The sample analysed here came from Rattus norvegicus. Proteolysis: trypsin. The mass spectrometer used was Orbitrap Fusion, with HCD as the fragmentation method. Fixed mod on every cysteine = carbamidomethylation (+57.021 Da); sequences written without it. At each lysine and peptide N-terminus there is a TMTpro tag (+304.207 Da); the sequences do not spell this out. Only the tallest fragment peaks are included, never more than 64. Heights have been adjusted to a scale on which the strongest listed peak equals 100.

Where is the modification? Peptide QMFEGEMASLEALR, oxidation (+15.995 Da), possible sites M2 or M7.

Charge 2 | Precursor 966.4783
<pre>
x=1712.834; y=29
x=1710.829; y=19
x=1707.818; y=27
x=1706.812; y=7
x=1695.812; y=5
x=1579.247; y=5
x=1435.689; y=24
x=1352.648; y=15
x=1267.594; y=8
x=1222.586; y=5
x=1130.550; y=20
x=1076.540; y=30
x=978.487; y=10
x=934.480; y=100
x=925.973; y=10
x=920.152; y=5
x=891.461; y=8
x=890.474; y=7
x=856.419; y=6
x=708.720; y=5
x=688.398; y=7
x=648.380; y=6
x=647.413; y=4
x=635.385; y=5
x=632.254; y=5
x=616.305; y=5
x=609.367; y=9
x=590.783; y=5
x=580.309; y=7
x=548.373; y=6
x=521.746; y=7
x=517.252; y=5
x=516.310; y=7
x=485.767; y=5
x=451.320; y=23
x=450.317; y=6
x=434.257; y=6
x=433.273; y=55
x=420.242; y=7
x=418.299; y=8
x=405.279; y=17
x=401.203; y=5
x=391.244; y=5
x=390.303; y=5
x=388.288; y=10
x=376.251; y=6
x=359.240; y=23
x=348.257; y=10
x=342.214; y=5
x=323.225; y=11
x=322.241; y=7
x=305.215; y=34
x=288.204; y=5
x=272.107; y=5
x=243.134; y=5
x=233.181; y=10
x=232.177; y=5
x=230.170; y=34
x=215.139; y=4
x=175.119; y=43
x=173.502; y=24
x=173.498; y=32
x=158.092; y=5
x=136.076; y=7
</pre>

With the modification on M2 there is a fit to y8 at 890.474, y10 at 1076.540 and y12 at 1352.648; with it on M7 there is not. Position of the modification: M2. Written out: QM[Oxidation]FEGEMASLEALR.

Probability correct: 99%
Labelled peaks:
934.480 → precursor-CH4SO++
433.273 → b1
175.119 → y1
305.215 → intact tag
1076.540 → y10
1435.689 → y13-CH4SO
359.240 → y3
405.279 → a1
1352.648 → y12
978.487 → b6-CH4SO
1267.594 → b9-CH4SO
890.474 → y8
688.398 → y6
516.310 → b2-CH4SO
580.309 → b2
856.419 → b4
158.092 → y1-NH3
288.204 → y2
342.214 → y3-NH3
401.203 → internal-ASLE